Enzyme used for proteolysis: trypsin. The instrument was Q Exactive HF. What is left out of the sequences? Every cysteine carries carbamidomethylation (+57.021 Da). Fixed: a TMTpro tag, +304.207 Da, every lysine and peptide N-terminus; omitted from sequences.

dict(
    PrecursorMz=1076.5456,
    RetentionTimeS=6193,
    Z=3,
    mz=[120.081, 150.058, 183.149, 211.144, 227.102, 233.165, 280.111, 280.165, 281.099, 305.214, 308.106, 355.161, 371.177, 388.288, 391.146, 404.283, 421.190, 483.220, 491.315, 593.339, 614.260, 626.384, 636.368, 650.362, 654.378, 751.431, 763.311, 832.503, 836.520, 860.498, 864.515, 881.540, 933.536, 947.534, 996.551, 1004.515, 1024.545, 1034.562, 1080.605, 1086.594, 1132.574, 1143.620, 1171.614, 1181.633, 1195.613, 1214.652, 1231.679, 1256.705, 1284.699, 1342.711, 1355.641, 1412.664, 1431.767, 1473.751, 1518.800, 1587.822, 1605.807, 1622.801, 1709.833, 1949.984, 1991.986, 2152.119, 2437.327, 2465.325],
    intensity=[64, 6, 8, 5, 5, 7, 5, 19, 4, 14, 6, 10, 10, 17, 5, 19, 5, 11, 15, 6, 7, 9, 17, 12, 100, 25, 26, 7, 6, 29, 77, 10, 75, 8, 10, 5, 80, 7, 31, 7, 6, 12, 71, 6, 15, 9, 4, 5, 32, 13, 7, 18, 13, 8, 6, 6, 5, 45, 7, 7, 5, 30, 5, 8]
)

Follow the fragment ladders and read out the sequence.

The precursor appears at m/z 1076.5456 with charge 3+; its neutral mass is 3226.615 Da.

y series from the C-terminal end, starting value H2O + H+ (19.018):
y1 150.058: +131.040 = M
y2 281.099: +131.041 = M
y? 763.311: +482.212 = a gap of unknown composition
y? 1195.613: +432.302 = K(+304.21)
y? 1355.641: +160.028 = C(+57.02)
y? 1412.664: +57.023 = G
y? 1622.801: +210.137 = a gap, perhaps L/I + P
y? 1709.833: +87.032 = S
End of the y ladder to MH+: 1517.79 = a gap of unknown composition

b-ion ladder, read starting at the N-terminus, from a single proton (1.007):
b1 404.283: +403.276 = V with the terminal +304.21
b2 491.315: +87.032 = S
b3 654.378: +163.063 = Y
b4 751.431: +97.053 = P
b5 864.515: +113.084 = L/I
b6 1024.545: +160.030 = C(+57.02)
b7 1171.614: +147.069 = F
b8 1284.699: +113.085 = L/I
b9 1431.767: +147.068 = F
b10 1518.800: +87.033 = S
b? 2465.325: +946.525 = a gap of unknown composition

Sequence with mass gaps: VSYPLCFLFSS<gap 210.137>GCK<gap 482.212>MM. L stands for leucine or isoleucine, which have the same mass.

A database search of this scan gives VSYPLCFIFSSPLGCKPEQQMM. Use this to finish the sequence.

Gap 210.137 -> PL (210.137)
Gap 482.212 -> PEQQ (482.213)
The whole peptide comes to 3226.618 Da, against 3226.615 measured.

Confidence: 0.99
Fragment annotation: 120.08 [immonium F]; 150.06 [y_1]; 183.15 [internal PL-CO]; 211.14 [internal PL]; 227.10 [internal PE]; 280.11 [internal CF-CO]; 281.10 [y_2]; 305.21 [whole tag]; 308.11 [internal CF]; 355.16 [internal PEQ]; 371.18 [internal PLC]; 391.15 [y_3-H2O]; 404.28 [b_1]; 421.19 [internal LCF]; 483.22 [internal PEQQ]; 491.32 [b_2]; 593.34 [internal CK]; 614.26 [internal PEQQM]; 626.38 [a_3]; 636.37 [b_3-H2O]; 650.36 [internal GCK]; 654.38 [b_3]; 751.43 [b_4]; 763.31 [y_6]; 836.52 [a_5]; 860.50 [internal PLGCK]; 864.52 [b_5]; 996.55 [a_6]; 1024.55 [b_6]; 1143.62 [a_7]; 1171.61 [b_7]; 1195.61 [y_7]; 1256.71 [a_8]; 1284.70 [b_8]; 1355.64 [y_8]; 1412.66 [y_9]; 1431.77 [b_9]; 1518.80 [b_10]; 1587.82 [b_11-H2O]; 1622.80 [y_11]; 1709.83 [y_12]; 2437.33 [a_16]; 2465.33 [b_16]